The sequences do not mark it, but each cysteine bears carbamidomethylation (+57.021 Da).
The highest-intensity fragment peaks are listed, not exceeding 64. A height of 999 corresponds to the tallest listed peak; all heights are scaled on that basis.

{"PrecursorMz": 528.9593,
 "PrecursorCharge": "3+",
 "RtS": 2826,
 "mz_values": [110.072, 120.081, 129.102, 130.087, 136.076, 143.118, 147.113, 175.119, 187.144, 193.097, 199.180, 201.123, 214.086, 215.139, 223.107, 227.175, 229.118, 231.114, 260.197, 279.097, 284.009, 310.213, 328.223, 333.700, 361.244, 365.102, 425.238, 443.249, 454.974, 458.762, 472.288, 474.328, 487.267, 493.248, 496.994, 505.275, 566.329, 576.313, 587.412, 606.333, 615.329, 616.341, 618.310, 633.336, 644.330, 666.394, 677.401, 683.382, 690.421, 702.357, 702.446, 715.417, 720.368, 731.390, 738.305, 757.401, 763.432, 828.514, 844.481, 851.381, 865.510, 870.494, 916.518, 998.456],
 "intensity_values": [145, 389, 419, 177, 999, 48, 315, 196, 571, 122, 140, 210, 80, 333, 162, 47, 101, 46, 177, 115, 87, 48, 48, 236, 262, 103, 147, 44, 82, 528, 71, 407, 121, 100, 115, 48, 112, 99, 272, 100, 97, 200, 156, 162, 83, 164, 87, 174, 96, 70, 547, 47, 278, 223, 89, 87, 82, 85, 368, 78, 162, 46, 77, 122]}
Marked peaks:
  147.113 y1
  260.197 y2
  361.244 y3
  474.328 y4
  587.412 y5
  702.446 y6
  865.510 y7
  505.275 b4
  576.313 b5
  633.336 b6
  720.368 b7
  998.456 b9
  129.102 y1-H2O
  130.087 y1-NH3
  120.081 b2-H2O++
  487.267 b4-H2O
  615.329 b6-H2O
  702.357 b7-H2O
  187.144 int LT-CO
  199.180 int IL-CO
  201.123 int DI-CO
  215.139 int LT
  227.175 int IL
  229.118 int DI
  279.097 int YD
  310.213 int ILT-H2O
  328.223 int ILT
  443.249 int DILT
  136.076 immonium Y
Best match: KQFTAGSYDILTIK
Estimated confidence: secure
Calculated mass: 1583.8559 Da | Precursor mass error: +0.1 ppm | Bonds covered: 10 of 13 | Source protein: Protocadherin Fat 3 (FAT3, Q8TDW7) | Protein positions: 1317-1330 | Order taken from the database: K1-T4

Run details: In terms of species, the sample is from Homo sapiens. The digesting enzyme was trypsin. MS2 fragmentation method: HCD.